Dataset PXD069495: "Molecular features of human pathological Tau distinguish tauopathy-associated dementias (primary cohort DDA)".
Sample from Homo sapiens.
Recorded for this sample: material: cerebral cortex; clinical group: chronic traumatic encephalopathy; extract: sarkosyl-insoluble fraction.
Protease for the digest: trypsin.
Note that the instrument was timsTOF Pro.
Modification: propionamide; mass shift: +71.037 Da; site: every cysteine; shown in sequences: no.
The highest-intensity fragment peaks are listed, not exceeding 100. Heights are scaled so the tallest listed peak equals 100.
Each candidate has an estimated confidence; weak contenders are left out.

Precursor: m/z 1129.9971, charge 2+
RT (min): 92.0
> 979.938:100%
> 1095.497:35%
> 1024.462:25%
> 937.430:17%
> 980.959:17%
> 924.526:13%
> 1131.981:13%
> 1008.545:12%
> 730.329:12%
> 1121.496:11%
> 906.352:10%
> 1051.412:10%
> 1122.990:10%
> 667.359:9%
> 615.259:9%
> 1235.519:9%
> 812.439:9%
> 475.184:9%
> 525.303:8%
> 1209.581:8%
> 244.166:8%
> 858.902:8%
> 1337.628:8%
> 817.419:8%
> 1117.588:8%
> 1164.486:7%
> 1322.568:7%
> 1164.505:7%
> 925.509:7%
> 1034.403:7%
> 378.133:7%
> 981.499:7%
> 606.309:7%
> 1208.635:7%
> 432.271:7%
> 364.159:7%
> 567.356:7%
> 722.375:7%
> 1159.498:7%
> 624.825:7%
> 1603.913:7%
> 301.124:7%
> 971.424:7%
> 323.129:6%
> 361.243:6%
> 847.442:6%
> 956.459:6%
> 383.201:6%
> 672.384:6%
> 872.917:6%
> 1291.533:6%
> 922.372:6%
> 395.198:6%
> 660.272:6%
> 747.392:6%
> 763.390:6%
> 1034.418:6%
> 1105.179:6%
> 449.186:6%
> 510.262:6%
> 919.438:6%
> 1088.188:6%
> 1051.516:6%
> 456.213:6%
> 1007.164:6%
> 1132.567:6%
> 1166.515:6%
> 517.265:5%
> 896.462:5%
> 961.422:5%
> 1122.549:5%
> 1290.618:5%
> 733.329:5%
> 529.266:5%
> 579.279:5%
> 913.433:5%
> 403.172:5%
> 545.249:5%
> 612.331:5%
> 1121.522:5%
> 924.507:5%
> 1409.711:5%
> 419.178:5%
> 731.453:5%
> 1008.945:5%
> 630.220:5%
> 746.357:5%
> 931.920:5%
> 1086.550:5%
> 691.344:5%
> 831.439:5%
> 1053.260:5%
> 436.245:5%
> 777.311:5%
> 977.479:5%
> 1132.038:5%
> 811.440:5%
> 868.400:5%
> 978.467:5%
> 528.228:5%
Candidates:
- WNPFDDFEIASCSEDATIK: 0.99
Mods: only the fixed ones
Elemental formula: C100H143N23O35S
Calculated mass: 2257.9838 Da
Explained intensity: 34%
Cleavages seen: 10 of 18
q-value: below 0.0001
From protein: Coronin-2A (CORO2A, Q92828)
Residues: 90-108
Neutral mass: 2257.980 Da
Stretches of unproven order: W1-N2, P3-F4, D6-F7, S13-A16, T17-K19
Annotated peaks: 301.12 [b2]; 361.24 [y3]; 475.18 [int. PFDD]; 528.23 [b4-NH3]; 545.25 [b4]; 660.27 [b5]; 746.36 [y7-NH3]; 763.39 [y7]; 922.37 [b7]; 937.43 [y8]; 971.42 [y17-NH3^2+]; 979.94 [y17^2+]; 1024.46 [y9]; 1051.41 [b8]; 1095.50 [y10]; 1121.50 [prec-NH3^2+]; 1164.51 [b9]; 1322.57 [b11]; 1337.63 [y12]